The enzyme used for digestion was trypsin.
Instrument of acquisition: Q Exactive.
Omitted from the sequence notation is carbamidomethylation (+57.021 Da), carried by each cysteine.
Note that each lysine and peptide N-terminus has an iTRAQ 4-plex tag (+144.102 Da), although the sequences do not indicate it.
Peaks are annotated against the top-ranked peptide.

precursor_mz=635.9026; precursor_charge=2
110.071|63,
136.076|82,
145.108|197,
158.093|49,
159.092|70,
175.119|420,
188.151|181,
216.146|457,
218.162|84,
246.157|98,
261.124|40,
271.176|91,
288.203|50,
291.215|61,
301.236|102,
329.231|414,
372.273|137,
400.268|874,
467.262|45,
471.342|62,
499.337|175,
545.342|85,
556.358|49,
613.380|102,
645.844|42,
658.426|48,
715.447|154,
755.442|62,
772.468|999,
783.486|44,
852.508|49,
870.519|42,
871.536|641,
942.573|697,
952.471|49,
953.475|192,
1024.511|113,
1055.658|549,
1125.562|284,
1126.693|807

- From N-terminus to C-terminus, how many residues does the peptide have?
  Residues: 12.

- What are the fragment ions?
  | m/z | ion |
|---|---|
| 145.108 | tag ion |
| 158.093 | y1-NH3 |
| 175.119 | y1 |
| 188.151 | a1 |
| 216.146 | b1 |
| 271.176 | y2-NH3 |
| 288.203 | y2 |
| 301.236 | a2 |
| 329.231 | b2 |
| 372.273 | a3 |
| 400.268 | b3 |
| 471.342 | a4 |
| 499.337 | b4 |
| 545.342 | y5 |
| 556.358 | b5 |
| 613.380 | b6 |
| 658.426 | y6 |
| 715.447 | y7 |
| 755.442 | y8-NH3 |
| 772.468 | y8 |
| 783.486 | b8 |
| 852.508 | b9-H2O |
| 870.519 | b9 |
| 871.536 | y9 |
| 942.573 | y10 |
| 1055.658 | y11 |

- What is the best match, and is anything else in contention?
    ALAVGGLGSIIR, 0.99

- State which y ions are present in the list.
  y1, y2, y5, y6, y7, y8, y9, y10 and y11.

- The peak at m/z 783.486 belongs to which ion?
  The peak at m/z 783.486 is assigned to b8, which represents the first 8 residues (ALAVGGLG), charge 1+.

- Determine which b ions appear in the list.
  b1, b2, b3, b4, b5, b6, b8 and b9.